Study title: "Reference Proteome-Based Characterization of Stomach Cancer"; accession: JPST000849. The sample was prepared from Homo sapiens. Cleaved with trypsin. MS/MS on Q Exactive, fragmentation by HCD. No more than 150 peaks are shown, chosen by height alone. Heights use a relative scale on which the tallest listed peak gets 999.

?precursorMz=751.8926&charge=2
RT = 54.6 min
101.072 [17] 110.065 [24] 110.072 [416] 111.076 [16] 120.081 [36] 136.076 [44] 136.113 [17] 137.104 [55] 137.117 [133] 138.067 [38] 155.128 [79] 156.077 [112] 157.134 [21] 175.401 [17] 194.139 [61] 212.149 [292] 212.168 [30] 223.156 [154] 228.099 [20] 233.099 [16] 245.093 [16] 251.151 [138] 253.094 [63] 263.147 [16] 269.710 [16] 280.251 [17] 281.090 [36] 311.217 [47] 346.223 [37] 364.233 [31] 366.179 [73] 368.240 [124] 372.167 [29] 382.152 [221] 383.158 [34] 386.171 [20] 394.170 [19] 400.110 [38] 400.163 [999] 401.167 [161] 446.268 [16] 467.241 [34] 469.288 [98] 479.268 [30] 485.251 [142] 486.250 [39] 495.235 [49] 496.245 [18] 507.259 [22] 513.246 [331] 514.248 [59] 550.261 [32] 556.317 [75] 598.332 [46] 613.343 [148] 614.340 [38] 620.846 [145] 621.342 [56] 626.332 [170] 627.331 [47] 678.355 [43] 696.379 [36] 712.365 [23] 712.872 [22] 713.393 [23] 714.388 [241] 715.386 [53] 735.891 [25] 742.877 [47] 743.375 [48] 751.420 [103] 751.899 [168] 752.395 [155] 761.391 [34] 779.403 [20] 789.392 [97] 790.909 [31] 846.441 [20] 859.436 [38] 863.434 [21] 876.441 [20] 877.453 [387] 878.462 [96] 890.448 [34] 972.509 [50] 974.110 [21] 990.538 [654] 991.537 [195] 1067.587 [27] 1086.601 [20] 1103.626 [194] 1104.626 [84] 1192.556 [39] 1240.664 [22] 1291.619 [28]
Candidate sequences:
  FDHILYTGSTGVGK[Label:13C(6)15N(2)] | 99%
Monoisotopic mass: 1501.7656 Da; Mass error: +3.3 ppm; Share of listed intensity explained: 80%
Fragment matches:
- 110.072: imm. H
- 111.076: imm. H+i
- 120.081: imm. F
- 136.076: imm. Y
- 137.117: y1-H2O
- 155.128: y1
- 194.139: y2-H2O
- 212.149: y2
- 223.156: internal HI-CO
- 245.093: b2-H2O
- 251.151: internal HI
- 253.094: internal DH
- 311.217: y3
- 364.233: internal HIL
- 366.179: internal DHI
- 368.240: y4
- 372.167: a3
- 382.152: b3-H2O
- 383.158: b3-H2O+i
- 400.163: b3
- 401.167: b3+i
- 469.288: y5
- 485.251: a4
- 495.235: b4-H2O
- 513.246: b4
- 514.248: b4+i
- 556.317: y6
- 613.343: y7
- 620.846: y12^2
- 626.332: b5
- 627.331: b5+i
- 678.355: y13^2
- 696.379: y8-H2O
- 714.388: y8
- 715.386: y8+i
- 742.877: precursor-H2O^2
- 743.375: precursor-NH3^2
- 789.392: b6
- 859.436: y9-H2O
- 877.453: y9
- 878.462: y9+i
- 890.448: b7
- 990.538: y10
- 991.537: y10+i
- 1086.601: y11-NH3
- 1103.626: y11
- 1104.626: y11+i
- 1192.556: b11
- 1240.664: y12
- 1291.619: b12